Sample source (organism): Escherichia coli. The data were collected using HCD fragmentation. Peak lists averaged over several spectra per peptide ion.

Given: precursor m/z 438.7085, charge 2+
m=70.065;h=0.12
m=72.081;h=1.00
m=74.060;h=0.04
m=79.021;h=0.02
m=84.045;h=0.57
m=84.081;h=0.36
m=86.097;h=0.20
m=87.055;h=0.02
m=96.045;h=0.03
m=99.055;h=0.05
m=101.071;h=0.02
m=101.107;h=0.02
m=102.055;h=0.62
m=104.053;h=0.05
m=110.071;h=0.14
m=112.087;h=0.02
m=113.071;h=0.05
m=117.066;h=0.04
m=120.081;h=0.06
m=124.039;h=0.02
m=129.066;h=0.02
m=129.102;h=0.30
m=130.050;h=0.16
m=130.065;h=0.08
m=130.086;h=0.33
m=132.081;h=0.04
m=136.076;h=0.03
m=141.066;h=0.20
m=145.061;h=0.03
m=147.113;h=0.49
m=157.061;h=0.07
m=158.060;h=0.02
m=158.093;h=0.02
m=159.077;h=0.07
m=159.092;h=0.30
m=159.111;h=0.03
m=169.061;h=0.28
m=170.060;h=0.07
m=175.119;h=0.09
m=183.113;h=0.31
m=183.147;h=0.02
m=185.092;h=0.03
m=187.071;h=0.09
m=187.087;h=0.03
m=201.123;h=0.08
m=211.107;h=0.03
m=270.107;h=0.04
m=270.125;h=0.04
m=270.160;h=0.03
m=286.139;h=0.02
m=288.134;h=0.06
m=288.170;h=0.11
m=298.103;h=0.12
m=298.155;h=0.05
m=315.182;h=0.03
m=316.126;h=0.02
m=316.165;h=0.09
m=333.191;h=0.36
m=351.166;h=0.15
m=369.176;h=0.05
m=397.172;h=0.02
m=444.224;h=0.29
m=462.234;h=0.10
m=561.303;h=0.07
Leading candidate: EGEVEWK (almost certain, 99%)
Mods: none; Theoretical neutral mass: 875.4025 Da; Share of listed intensity explained: 68%
Annotation:
72.081 → immonium V
102.055 → a1
84.045 → immonium E-H2O
147.113 → y1
84.081 → immonium K-NH3
333.191 → y2
130.086 → y1-NH3
159.092 → immonium W
129.102 → y1-H2O
444.224 → y3-H2O
169.061 → b2-H2O
298.103 → b3-H2O
462.234 → y3
187.071 → b2
316.165 → y2-NH3
159.077 → a2
561.303 → y4
288.134 → int(EW-CO)
315.182 → y2-H2O
101.107 → immonium K
316.126 → int(EW)
397.172 → b4-H2O
286.139 → int(GEV)